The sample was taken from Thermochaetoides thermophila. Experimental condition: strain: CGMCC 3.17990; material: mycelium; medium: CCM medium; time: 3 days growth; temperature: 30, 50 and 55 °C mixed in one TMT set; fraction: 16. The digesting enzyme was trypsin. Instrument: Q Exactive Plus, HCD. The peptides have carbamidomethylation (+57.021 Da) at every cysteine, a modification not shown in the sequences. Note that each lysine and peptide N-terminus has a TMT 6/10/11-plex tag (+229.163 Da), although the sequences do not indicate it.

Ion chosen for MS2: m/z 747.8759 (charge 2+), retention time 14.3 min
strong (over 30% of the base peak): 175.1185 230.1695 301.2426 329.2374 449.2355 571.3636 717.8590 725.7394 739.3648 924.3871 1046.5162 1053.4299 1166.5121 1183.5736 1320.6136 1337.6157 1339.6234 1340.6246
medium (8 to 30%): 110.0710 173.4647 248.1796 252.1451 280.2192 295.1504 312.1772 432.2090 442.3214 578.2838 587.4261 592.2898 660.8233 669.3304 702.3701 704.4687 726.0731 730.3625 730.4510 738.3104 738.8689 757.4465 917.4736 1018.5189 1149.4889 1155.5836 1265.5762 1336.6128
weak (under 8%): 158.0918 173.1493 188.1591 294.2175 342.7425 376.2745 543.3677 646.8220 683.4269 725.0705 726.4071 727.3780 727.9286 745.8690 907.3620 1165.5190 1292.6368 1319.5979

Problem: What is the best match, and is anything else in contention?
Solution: VIEWCEHHR
Confidence: 0.99

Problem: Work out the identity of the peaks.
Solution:
imm H: 110.0710
y1-NH3: 158.0918
y1: 175.1185
tag ion: 230.1695
y2-NH3: 295.1504
a1: 301.2426
y2: 312.1772
b1: 329.2374
y3-NH3: 432.2090
b2: 442.3214
y3: 449.2355
a3: 543.3677
b3: 571.3636
y4: 578.2838
b7 2+: 592.2898
b8 2+: 660.8233
y5: 738.3104
prec-H2O 2+: 738.8689
prec-NH3 2+: 739.3648
b4: 757.4465
y6-NH3: 907.3620
b5: 917.4736
y6: 924.3871
a6: 1018.5189
b6: 1046.5162
y7: 1053.4299
y8-NH3: 1149.4889
a7: 1155.5836
y8: 1166.5121
b7: 1183.5736

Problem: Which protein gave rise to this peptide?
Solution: E3 ubiquitin ligase complex SCF subunit (CTHT_0027110, G0S6W5, Chaetomium thermophilum), residues 62 to 70.